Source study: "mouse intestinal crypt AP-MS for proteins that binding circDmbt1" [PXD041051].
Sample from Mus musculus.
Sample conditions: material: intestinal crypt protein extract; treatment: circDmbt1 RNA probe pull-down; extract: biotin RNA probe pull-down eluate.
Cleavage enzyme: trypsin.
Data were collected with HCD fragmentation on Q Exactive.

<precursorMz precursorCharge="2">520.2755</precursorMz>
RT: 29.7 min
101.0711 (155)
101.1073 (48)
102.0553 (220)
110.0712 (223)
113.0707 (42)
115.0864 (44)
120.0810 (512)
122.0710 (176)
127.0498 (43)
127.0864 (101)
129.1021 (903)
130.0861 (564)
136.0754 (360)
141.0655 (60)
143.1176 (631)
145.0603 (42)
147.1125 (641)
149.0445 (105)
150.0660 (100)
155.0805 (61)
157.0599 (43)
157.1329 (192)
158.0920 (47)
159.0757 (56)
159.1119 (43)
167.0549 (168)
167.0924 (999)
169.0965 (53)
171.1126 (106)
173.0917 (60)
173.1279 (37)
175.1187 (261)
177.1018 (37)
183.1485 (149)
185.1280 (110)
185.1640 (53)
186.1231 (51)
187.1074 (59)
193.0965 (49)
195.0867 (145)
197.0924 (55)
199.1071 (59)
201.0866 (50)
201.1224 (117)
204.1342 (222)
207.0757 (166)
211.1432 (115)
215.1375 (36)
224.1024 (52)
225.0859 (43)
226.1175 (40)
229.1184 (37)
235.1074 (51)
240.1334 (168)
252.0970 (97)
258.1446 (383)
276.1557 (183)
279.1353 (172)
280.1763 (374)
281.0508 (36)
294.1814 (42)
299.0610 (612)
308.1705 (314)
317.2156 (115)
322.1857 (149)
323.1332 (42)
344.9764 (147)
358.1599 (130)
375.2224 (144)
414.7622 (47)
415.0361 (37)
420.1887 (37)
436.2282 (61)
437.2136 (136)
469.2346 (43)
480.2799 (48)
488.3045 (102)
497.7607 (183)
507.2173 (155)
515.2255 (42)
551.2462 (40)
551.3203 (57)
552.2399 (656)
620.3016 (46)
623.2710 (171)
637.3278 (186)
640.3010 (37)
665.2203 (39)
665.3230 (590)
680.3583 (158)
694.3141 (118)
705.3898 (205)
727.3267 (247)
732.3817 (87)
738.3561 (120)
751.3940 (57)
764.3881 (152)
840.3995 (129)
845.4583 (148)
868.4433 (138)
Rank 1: [Carbamidomethyl]-HLEDIVEK (60%) / H[Carbamidomethyl]LEDIVEK (30%)
Organism: Mus musculus
Measured neutral mass: 1038.536 Da
Interpreted peaks under the best match: a_1 = 167.0924, y_1-H2O = 129.1021, b_4 = 552.2399, y_1 = 147.1125, b_5 = 665.3230, y_1-NH3 = 130.0861, y_2-H2O = 258.1446, a_2 = 280.1763, b_2 = 308.1705, imm. H = 110.0712, imm. E = 102.0553, a_5 = 637.3278, y_2 = 276.1557, b_6 = 764.3881, y_7 = 845.4583, b_1 = 195.0867, y_3 = 375.2224, b_3 = 437.2136, internal LED = 358.1599, y_4 = 488.3045, y_6 = 732.3817, imm. K = 101.1073